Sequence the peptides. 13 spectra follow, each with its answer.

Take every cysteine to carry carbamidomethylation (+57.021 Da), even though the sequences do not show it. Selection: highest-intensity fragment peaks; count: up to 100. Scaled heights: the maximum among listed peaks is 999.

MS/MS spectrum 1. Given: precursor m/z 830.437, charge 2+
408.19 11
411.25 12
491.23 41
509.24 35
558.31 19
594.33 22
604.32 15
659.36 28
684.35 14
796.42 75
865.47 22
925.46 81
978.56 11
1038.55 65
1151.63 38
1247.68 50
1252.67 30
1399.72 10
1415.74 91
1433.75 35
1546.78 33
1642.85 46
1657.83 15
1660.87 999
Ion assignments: {"b3": 408.19, "y3": 411.25, "b4-H2O": 491.23, "b4": 509.24, "y4": 558.31, "b5-H2O": 604.32, "y5": 659.36, "y6": 796.42, "y7": 925.46, "y8": 1038.55, "y9": 1151.63, "y10": 1252.67, "y11": 1415.74, "y12": 1546.78}
Best candidate: IMYTILEHTFHVR (99%)

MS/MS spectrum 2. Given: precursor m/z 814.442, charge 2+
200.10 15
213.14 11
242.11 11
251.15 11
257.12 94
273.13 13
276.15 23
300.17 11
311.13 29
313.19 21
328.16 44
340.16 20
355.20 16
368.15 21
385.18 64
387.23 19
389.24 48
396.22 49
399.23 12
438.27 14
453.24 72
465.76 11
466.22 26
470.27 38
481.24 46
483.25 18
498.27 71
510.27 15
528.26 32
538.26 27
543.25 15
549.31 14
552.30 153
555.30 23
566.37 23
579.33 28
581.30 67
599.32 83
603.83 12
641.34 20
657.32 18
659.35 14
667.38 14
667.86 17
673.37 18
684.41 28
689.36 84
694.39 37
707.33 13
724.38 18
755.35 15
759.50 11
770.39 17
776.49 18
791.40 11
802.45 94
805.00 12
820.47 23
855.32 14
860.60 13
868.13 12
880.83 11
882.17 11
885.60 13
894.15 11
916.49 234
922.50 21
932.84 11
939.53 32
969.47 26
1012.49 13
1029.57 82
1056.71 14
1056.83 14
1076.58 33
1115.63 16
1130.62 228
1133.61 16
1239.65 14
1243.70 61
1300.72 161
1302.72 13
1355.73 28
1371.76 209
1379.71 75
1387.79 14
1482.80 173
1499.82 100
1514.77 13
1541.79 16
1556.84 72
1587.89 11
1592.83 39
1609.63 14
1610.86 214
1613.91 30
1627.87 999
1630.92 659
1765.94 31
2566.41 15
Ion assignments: {"internal QA": 200.10, "internal LH": 251.15, "b3": 257.12, "y2": 276.15, "a4": 300.17, "b4-NH3": 311.13, "b4": 328.16, "b5-NH3": 368.15, "b5": 385.18, "y3": 389.24, "a6": 470.27, "b6-NH3": 481.24, "b6": 498.27, "y4": 552.30, "b7-H2O": 581.30, "b7": 599.32, "b13-H2O^2+": 667.86, "y5": 689.36, "b8-H2O": 694.39, "y6": 802.45, "y7": 916.49, "b10-NH3": 922.50, "b10": 939.53, "y8": 1029.57, "b11": 1076.58, "y9": 1130.62, "b12": 1239.65, "y10": 1243.70, "y11": 1300.72, "y12": 1371.76, "y13-NH3": 1482.80, "y13": 1499.82, "y14": 1556.84, "precursor": 1627.87}
Best candidate: AGQAGLTINLHYLEK (99%)

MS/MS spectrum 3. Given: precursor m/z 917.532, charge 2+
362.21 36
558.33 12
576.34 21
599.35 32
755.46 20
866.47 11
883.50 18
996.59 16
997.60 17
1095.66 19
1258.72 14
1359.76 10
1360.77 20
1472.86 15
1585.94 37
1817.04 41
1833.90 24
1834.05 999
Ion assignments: {"b3": 362.21, "b5-H2O": 558.33, "b5": 576.34, "y5": 599.35, "y6": 755.46, "y7-NH3": 866.47, "y7": 883.50, "y8": 996.59, "y8 13C": 997.60, "y9": 1095.66, "y10": 1258.72, "y11": 1359.76, "y12": 1472.86, "y13": 1585.94, "precursor": 1834.05}
Best candidate: TFLLTYVLQRPNLQK (99%)

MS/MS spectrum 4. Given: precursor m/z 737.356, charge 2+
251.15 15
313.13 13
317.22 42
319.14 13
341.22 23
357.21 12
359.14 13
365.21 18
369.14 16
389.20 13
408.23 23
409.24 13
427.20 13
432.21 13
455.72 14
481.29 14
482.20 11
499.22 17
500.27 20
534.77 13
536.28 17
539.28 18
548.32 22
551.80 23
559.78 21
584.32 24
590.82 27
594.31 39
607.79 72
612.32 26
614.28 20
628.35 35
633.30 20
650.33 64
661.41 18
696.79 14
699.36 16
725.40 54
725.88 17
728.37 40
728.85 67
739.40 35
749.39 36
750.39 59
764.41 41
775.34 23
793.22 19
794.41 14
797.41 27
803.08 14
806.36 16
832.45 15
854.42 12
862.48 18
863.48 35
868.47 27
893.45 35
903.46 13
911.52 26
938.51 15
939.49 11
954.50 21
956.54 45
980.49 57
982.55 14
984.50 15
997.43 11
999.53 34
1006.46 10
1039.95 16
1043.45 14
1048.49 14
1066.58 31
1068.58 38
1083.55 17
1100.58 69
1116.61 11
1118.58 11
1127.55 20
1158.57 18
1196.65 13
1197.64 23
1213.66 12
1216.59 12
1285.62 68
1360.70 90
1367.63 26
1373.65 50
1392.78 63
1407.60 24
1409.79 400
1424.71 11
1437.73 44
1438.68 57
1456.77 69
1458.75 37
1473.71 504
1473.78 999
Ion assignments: {"y3": 317.22, "y10^2+": 607.79, "y6": 764.41, "y7": 893.45, "y8": 980.49, "y9": 1127.55, "y11": 1285.62, "precursor": 1473.71}
Best candidate: TSASFSEHFYGLK (90%)

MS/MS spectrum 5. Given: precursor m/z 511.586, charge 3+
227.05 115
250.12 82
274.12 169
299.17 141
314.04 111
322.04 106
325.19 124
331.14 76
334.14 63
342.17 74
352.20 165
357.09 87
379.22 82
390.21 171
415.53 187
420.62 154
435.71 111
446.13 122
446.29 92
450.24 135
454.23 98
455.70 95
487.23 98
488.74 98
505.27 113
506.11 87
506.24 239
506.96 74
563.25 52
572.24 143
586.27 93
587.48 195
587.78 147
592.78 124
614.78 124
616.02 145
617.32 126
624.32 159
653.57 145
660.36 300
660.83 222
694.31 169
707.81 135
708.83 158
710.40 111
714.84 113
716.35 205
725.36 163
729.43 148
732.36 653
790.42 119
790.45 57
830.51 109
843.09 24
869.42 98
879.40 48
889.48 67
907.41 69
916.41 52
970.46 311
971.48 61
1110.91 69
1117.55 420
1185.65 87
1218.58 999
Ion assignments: {"internal TFTH": 487.23, "y5": 732.36, "y6": 869.42, "y7": 970.46, "y8": 1117.55, "y9": 1218.58}
Best candidate: NTVTFTHCFIHR (90%)

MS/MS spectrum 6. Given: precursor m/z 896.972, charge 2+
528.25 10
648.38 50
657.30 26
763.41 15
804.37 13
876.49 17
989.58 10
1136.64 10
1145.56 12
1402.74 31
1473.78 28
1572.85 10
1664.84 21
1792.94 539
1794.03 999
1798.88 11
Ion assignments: {"b5": 528.25, "y5": 648.38, "b6": 657.30, "y6": 763.41, "b7": 804.37, "y7": 876.49, "y8": 989.58, "y9": 1136.64, "b10": 1145.56, "y12": 1473.78, "y13": 1572.85, "precursor": 1792.94}
Best candidate: GYVAHEFILDTRPFK (90%)

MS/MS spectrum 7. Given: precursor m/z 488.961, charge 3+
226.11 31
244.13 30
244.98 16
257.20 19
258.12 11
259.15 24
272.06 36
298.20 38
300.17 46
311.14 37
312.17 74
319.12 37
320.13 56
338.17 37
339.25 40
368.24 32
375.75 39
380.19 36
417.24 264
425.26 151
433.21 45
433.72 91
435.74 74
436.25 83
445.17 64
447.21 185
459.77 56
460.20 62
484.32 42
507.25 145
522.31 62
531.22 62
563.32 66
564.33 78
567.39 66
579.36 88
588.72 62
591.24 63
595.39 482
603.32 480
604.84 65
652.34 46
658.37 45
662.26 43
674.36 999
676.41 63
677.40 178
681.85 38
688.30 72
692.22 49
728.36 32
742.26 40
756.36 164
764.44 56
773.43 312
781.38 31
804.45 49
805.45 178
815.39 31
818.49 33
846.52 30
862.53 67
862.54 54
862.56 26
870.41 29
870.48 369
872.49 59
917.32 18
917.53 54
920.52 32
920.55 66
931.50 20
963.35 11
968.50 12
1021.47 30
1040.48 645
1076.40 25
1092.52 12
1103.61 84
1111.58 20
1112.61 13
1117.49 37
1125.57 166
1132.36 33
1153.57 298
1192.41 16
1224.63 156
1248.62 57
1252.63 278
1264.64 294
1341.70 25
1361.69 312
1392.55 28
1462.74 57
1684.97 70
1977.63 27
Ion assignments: {"b2": 257.20, "b6^2+": 298.20, "y3": 417.24, "y7^2+": 435.74, "a6": 567.39, "b6": 595.39, "y4": 603.32, "y11^2+": 604.84, "y5": 674.36, "y6": 773.43, "b9": 862.54, "y7": 870.48}
Best candidate: KKPGALPVAWLER (99%)

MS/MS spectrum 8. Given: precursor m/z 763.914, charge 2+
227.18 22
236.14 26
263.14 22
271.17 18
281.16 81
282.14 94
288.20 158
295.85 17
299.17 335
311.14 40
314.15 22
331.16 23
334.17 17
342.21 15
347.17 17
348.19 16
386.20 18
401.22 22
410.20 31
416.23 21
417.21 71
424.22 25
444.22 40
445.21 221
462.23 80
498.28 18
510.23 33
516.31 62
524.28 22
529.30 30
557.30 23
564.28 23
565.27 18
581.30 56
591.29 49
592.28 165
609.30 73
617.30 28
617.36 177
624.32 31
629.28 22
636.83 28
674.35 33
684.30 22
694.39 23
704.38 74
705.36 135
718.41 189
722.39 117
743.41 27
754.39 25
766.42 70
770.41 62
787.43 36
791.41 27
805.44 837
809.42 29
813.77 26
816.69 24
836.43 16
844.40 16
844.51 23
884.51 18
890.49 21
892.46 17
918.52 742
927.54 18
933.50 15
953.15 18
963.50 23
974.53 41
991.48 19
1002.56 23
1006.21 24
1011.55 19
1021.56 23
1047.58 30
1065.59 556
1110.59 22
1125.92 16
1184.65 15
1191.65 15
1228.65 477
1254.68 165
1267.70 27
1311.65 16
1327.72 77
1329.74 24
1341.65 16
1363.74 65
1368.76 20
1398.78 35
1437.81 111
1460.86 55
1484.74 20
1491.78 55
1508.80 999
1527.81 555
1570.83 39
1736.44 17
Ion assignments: {"a3": 271.17, "b3-H2O": 281.16, "b3-NH3": 282.14, "y2": 288.20, "b3": 299.17, "internal YF": 311.14, "internal AVY": 334.17, "internal FLS": 348.19, "y3-NH3": 386.20, "internal VYF": 410.20, "internal YFL": 424.22, "b4-H2O": 444.22, "b4-NH3": 445.21, "b4": 462.23, "y4": 516.31, "a5": 581.30, "b5-H2O": 591.29, "b5-NH3": 592.28, "b5": 609.30, "y5": 617.36, "a6": 694.39, "b6-H2O": 704.38, "b6-NH3": 705.36, "y6": 718.41, "b6": 722.39, "y7-H2O": 787.43, "b7-H2O": 791.41, "y7": 805.44, "b7": 809.42, "b8-H2O": 892.46, "y8": 918.52, "y9-H2O": 1047.58, "y9": 1065.59, "y10": 1228.65, "y11": 1327.72}
Best candidate: QAVYFLSTTLDLR (99%)

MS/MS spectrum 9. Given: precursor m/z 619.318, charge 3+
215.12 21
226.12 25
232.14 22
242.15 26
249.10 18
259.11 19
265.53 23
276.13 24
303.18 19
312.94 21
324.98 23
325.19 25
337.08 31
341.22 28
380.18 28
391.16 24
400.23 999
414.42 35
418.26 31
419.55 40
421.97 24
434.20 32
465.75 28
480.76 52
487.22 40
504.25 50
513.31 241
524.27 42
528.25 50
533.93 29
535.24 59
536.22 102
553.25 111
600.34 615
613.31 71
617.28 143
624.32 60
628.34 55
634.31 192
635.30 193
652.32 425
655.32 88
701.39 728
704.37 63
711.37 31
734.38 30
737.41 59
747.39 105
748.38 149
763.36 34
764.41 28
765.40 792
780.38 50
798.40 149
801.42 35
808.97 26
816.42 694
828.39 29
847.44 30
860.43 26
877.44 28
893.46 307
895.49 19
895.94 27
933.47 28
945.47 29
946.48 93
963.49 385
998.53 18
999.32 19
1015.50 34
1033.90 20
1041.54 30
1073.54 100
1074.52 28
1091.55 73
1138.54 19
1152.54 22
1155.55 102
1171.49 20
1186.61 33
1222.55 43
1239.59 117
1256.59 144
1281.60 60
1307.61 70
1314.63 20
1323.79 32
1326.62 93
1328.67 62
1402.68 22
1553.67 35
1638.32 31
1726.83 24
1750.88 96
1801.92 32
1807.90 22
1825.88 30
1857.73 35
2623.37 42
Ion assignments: {"y2-NH3": 215.12, "internal PAG": 226.12, "y2": 232.14, "internal LQ": 242.15, "internal QF": 276.13, "y3": 303.18, "internal VLQ": 341.22, "internal QFD": 391.16, "y4": 400.23, "b3-H2O": 434.20, "internal LQFD": 504.25, "y5": 513.31, "b4-H2O": 535.24, "b4-NH3": 536.22, "b4": 553.25, "y6": 600.34, "a5": 624.32, "b5-H2O": 634.31, "b5-NH3": 635.30, "b5": 652.32, "y7": 701.39, "a6": 737.41, "b6-H2O": 747.39, "b6-NH3": 748.38, "b6": 765.40, "y8-H2O": 798.40, "y8": 816.42, "b7": 893.46, "y9-H2O": 945.47, "y9": 963.49, "y10-H2O": 1073.54, "y10-NH3": 1074.52, "y10": 1091.55, "b9": 1155.55, "y11-H2O": 1186.61, "b11-NH3": 1326.62}
Best candidate: QHWTVLQFDTSLPAGR (99%)

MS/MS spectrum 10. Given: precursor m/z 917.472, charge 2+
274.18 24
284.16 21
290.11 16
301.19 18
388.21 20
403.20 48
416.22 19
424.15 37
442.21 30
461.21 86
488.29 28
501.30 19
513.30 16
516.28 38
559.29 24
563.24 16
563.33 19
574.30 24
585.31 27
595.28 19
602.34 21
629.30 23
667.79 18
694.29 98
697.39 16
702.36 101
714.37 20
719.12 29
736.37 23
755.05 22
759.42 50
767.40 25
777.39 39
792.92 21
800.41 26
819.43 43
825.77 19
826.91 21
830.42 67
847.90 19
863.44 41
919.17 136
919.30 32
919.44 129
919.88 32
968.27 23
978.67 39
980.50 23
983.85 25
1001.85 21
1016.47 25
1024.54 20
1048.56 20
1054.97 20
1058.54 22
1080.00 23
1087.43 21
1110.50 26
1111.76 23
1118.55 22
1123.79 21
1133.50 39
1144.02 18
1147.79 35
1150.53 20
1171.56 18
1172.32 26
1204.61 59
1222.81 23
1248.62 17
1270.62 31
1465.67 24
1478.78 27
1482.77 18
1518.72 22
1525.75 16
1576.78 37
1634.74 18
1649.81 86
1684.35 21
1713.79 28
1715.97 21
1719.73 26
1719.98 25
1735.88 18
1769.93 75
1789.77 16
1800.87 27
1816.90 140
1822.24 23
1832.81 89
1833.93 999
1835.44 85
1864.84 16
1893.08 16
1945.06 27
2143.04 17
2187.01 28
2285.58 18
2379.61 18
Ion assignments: {"y3-NH3": 284.16, "y3": 301.19, "b4": 403.20, "y4": 461.21, "a5": 488.29, "b5": 516.28, "y5": 574.30, "y6": 702.36, "b7": 777.39, "y7": 830.42, "y10": 1204.61, "y14": 1649.81, "precursor": 1833.93}
Best candidate: LAAM[+15.9949]LNFNLQQLCGPK (90%)

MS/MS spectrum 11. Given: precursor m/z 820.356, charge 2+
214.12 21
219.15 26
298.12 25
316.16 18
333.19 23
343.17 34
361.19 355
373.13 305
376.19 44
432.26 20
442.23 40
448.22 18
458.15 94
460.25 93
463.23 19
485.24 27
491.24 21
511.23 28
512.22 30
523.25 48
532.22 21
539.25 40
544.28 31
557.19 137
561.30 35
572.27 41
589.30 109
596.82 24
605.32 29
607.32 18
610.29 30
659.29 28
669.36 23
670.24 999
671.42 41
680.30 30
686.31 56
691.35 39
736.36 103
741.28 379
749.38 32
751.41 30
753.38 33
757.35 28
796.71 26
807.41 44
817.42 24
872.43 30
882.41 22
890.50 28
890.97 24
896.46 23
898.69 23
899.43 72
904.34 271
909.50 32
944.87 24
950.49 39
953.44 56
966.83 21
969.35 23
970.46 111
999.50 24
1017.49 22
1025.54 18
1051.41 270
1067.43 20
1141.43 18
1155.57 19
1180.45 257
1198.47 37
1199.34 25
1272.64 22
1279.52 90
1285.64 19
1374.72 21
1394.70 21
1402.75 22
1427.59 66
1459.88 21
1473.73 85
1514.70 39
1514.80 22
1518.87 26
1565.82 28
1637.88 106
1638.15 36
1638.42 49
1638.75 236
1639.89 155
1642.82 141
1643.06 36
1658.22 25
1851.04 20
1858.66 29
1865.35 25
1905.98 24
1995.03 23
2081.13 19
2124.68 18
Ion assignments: {"y3-H2O": 343.17, "y3": 361.19, "y4": 460.25, "y9^2+": 523.25, "y5-NH3": 572.27, "y5": 589.30, "y6-NH3": 686.31, "y8-H2O": 970.46, "b8": 1051.41, "b9": 1180.45, "b10": 1279.52}
Best candidate: [+42.0106]-MEYEGERNEVGER (90%)

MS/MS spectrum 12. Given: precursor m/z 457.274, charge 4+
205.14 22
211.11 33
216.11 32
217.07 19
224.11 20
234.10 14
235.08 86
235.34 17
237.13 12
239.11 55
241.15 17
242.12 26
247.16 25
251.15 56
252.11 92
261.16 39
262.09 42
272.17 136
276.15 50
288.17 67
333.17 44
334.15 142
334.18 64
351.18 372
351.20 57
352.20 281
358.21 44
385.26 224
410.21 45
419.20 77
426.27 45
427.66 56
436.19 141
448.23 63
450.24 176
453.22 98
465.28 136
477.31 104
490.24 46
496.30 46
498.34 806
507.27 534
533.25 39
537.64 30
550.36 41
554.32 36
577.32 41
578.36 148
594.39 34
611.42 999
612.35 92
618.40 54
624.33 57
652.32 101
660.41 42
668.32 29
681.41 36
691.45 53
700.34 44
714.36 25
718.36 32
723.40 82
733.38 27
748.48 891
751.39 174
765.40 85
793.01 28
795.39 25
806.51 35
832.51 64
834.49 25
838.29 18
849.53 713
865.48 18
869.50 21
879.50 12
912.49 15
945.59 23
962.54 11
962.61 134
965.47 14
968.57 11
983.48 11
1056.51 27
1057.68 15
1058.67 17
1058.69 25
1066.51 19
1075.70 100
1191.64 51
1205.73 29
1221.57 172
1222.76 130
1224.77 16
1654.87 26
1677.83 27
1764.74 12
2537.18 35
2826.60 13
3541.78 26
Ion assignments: {"internal NH-CO": 224.11, "internal HV": 237.13, "internal TH": 239.11, "internal HL": 251.15, "internal NH": 252.11, "internal FL": 261.16, "y2": 272.17, "b3-H2O": 333.17, "b3-NH3": 334.15, "internal LTH-H2O": 334.18, "b3": 351.18, "internal LTH": 352.20, "y3": 385.26, "b4": 450.24, "internal LLTH": 465.28, "internal HLLL": 477.31, "b5-NH3": 490.24, "y4": 498.34, "b5": 507.27, "y5-NH3": 594.39, "y5": 611.42, "y11^2+": 660.41, "a7": 723.40, "b7-H2O": 733.38, "y6": 748.48, "b7": 751.39, "y7": 849.53, "y8-NH3": 945.59, "y8": 962.61, "y9-H2O": 1057.68, "y9-NH3": 1058.67, "y9": 1075.70, "y10-NH3": 1205.73, "y10": 1222.76}
Best candidate: VNHVGPFLLTHLLLPR (99%)

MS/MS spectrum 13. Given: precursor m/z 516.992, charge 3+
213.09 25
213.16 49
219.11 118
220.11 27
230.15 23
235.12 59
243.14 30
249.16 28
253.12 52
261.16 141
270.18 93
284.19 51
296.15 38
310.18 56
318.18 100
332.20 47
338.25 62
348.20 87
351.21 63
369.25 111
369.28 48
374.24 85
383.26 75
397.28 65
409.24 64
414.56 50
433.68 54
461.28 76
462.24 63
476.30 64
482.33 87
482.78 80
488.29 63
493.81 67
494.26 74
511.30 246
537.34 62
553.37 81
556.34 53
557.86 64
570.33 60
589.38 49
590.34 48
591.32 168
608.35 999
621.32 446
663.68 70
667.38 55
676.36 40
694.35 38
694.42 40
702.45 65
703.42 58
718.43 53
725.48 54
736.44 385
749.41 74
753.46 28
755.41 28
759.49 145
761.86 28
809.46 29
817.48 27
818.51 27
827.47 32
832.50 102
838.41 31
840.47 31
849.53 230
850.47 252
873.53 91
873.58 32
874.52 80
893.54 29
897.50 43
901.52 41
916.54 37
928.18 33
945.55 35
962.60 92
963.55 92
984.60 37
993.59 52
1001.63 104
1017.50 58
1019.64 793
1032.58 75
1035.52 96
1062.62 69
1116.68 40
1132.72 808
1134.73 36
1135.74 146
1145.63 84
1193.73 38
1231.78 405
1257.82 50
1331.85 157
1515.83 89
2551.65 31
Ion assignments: {"b2": 219.11, "internal PH": 235.12, "y2": 261.16, "internal AVV": 270.18, "internal LGL": 284.19, "b3": 318.18, "internal PHL": 348.20, "internal VVLG": 369.25, "y3": 374.24, "internal AVVL": 383.26, "internal PHLN": 462.24, "y4-NH3": 494.26, "y4": 511.30, "y5-NH3": 591.32, "y5": 608.35, "y6": 736.44, "y7-NH3": 832.50, "y7": 849.53, "y8": 962.60, "y9": 1019.64, "y10": 1132.72, "y11": 1231.78}
Best candidate: FAVVLGLLKPHLNK (99%)

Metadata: The biological material was derived from Mus musculus. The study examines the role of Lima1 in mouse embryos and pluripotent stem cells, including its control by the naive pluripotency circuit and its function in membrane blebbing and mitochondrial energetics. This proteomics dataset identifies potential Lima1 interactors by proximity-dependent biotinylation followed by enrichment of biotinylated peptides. Peptides were produced with trypsin as the protease. The mass spectrometer used for acquisition was timsTOF Pro. Fragments with a clear isotope pattern were recalculated as singly charged ions.